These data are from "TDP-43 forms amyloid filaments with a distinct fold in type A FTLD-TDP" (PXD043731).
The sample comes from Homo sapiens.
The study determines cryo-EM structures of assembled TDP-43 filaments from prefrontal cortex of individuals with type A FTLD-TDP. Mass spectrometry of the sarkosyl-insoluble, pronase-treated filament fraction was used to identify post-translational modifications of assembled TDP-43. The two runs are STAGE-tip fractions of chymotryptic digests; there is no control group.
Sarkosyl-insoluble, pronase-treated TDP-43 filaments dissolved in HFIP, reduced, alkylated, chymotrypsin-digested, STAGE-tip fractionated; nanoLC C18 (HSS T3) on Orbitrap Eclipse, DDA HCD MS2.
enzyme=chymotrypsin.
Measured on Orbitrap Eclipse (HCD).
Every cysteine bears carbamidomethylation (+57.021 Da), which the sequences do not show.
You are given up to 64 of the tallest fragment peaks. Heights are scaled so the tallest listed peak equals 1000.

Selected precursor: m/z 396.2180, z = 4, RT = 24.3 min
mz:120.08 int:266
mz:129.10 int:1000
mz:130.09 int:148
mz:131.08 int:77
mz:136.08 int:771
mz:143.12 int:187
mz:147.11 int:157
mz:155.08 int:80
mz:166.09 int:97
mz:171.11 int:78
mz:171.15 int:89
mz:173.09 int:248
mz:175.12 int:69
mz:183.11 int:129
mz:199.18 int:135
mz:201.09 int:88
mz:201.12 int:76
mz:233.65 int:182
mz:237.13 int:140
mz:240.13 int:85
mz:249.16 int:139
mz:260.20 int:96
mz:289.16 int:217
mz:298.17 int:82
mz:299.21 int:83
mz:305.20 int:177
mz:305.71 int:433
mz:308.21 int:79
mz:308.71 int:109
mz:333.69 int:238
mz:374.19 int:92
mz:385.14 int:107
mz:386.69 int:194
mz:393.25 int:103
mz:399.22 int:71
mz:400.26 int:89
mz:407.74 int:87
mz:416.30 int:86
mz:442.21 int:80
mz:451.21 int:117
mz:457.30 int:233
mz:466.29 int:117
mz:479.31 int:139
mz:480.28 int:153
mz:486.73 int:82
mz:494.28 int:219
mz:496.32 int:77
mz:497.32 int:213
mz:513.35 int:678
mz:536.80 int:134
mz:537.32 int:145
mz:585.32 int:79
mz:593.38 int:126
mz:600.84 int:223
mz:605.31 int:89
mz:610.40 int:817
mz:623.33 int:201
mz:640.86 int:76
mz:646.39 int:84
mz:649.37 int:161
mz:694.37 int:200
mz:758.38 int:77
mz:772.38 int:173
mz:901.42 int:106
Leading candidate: AEVRTHYDPPRKL
Estimated probability: 99%
PTMs: none
Theoretical neutral mass: 1580.8423 Da
Precursor error: +0.4 ppm
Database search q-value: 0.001
What each peak is:
mz:120.08 int:266 "?"
mz:129.10 int:1000 "?"
mz:130.09 int:148 "?"
mz:131.08 int:77 "?"
mz:136.08 int:771 "immonium Y"
mz:143.12 int:187 "?"
mz:147.11 int:157 "?"
mz:155.08 int:80 "?"
mz:166.09 int:97 "?"
mz:171.11 int:78 "?"
mz:171.15 int:89 "?"
mz:173.09 int:248 "a2"
mz:175.12 int:69 "?"
mz:183.11 int:129 "?"
mz:199.18 int:135 "?"
mz:201.09 int:88 "b2"
mz:201.12 int:76 "?"
mz:233.65 int:182 "?"
mz:237.13 int:140 "?"
mz:240.13 int:85 "?"
mz:249.16 int:139 "?"
mz:260.20 int:96 "y2"
mz:289.16 int:217 "?"
mz:298.17 int:82 "?"
mz:299.21 int:83 "?"
mz:305.20 int:177 "?"
mz:305.71 int:433 "y5^2"
mz:308.21 int:79 "?"
mz:308.71 int:109 "?"
mz:333.69 int:238 "?"
mz:374.19 int:92 "?"
mz:385.14 int:107 "?"
mz:386.69 int:194 "?"
mz:393.25 int:103 "?"
mz:399.22 int:71 "?"
mz:400.26 int:89 "?"
mz:407.74 int:87 "?"
mz:416.30 int:86 "y3"
mz:442.21 int:80 "?"
mz:451.21 int:117 "?"
mz:457.30 int:233 "?"
mz:466.29 int:117 "?"
mz:479.31 int:139 "int PPRK"
mz:480.28 int:153 "?"
mz:486.73 int:82 "b8^2"
mz:494.28 int:219 "int VRTH"
mz:496.32 int:77 "y4-NH3"
mz:497.32 int:213 "?"
mz:513.35 int:678 "y4"
mz:536.80 int:134 "?"
mz:537.32 int:145 "?"
mz:585.32 int:79 "?"
mz:593.38 int:126 "y5-NH3"
mz:600.84 int:223 "?"
mz:605.31 int:89 "?"
mz:610.40 int:817 "y5"
mz:623.33 int:201 "?"
mz:640.86 int:76 "?"
mz:646.39 int:84 "?"
mz:649.37 int:161 "?"
mz:694.37 int:200 "?"
mz:758.38 int:77 "?"
mz:772.38 int:173 "?"
mz:901.42 int:106 "?"